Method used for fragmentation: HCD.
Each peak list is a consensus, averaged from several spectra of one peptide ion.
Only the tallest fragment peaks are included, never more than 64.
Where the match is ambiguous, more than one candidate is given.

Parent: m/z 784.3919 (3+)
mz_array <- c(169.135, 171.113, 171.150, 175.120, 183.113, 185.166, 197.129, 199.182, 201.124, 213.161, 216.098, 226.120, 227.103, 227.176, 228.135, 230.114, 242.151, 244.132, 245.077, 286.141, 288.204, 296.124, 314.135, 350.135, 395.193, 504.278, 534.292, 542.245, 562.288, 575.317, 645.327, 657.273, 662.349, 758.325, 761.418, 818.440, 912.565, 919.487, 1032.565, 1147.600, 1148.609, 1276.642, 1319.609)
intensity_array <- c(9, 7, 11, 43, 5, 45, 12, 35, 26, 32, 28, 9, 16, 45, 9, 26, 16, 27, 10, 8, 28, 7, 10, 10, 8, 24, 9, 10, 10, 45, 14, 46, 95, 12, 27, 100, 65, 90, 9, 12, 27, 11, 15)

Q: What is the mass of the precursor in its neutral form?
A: Evaluating 3 × (m/z − 1.00728) gives 2350.154 Da.

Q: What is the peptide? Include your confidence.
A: IVEGYTPESVEDITGVSASEIR
Confidence: very high, 99%
Other contenders: -

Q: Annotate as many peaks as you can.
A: 175.120 = y1; 185.166 = a2; 213.161 = b2; 227.103 = internal-PE; 244.132 = y4-NH3 2+; 245.077 = internal-ED; 286.141 = internal-VEG; 288.204 = y2; 296.124 = internal-PES-H2O; 314.135 = internal-PES; 350.135 = internal-EGY; 504.278 = y4; 534.292 = a5; 542.245 = internal-PESVE; 562.288 = b5; 575.317 = y5; 645.327 = b6-H2O; 657.273 = internal-PESVED; 662.349 = y6; 761.418 = y7; 818.440 = y8; 919.487 = y9; 1032.565 = y10; 1147.600 = y11; 1276.642 = y12; 1319.609 = b12